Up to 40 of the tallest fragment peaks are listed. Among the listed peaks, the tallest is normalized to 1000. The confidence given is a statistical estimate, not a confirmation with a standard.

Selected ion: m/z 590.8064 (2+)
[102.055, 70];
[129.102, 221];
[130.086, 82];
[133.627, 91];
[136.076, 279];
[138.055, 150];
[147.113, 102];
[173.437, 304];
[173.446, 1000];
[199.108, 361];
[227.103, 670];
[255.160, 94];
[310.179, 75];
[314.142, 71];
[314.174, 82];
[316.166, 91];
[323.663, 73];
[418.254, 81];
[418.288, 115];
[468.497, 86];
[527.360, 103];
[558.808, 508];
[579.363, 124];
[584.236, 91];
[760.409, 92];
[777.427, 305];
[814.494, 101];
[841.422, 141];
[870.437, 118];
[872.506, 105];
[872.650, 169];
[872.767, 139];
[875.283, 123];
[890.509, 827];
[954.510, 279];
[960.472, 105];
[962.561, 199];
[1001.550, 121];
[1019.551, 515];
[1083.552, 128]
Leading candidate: PEIM[Oxidation]DRIYK 99%
Elemental formula: C52H85N13O16S; Share of listed intensity explained: 57%; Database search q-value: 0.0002; Neutral mass: 1179.598 Da
What each peak is: 890.51 = y7-64, 227.10 = b2, 1019.55 = y8-64, 558.81 = parent-64^2+, 199.11 = a2, 777.43 = y6-64, 136.08 = Imm-Y, 954.51 = y7, 129.10 = y1-18, 841.42 = y6, 1083.55 = y8, 579.36 = y4, 147.11 = y1, 584.24 = b5-18, 130.09 = y1-17, 310.18 = y2, 102.06 = Imm-E

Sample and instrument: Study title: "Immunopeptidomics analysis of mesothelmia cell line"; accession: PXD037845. The sample material stems from Homo sapiens. No protease step here; the peptides were measured undigested. Measured on Orbitrap Fusion.